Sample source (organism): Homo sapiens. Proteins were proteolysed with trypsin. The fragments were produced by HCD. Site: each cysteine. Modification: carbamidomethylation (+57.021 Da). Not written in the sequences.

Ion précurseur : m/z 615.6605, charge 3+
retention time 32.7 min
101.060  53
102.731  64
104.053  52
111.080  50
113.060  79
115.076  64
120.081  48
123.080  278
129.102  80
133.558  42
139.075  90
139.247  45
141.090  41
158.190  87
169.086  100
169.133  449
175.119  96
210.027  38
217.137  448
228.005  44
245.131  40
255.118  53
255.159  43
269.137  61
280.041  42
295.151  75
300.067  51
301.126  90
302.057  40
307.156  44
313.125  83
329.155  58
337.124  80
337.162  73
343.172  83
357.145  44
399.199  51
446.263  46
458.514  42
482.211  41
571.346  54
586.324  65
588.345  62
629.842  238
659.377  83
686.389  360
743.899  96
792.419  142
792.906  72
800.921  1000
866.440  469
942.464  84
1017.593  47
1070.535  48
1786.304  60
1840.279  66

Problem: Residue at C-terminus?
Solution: Arginine, symbol R.

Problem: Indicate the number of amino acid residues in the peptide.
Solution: 18 residues.

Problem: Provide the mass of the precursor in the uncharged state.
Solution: Evaluating 3 × (m/z − 1.00728) gives 1843.960 Da.

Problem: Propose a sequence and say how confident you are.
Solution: IMNDLSGRALDAAAGITR
Certainty: near certain, 99%
Alternatives: n/a

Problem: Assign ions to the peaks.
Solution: 104.053 (M immonium), 175.119 (y1), 217.137 (a2), 245.131 (b2), 586.324 (y12^2+), 588.345 (y6), 629.842 (y13^2+), 659.377 (y7), 686.389 (y14^2+), 743.899 (y15^2+), 792.419 (y16-17^2+), 800.921 (y16^2+), 866.440 (y17^2+)

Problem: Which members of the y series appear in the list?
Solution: y1, y6, y7, y12, y13, y14, y15, y16 and y17.

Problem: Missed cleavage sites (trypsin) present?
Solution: Total missed: 1 (after R8).

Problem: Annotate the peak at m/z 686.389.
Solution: The peak at m/z 686.389 comes from y14^2+, that is, the last 14 residues (LSGRALDAAAGITR), charge 2+.

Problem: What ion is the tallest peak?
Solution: m/z 800.921 represents y16^2+, namely the last 16 residues (NDLSGRALDAAAGITR), charge 2+.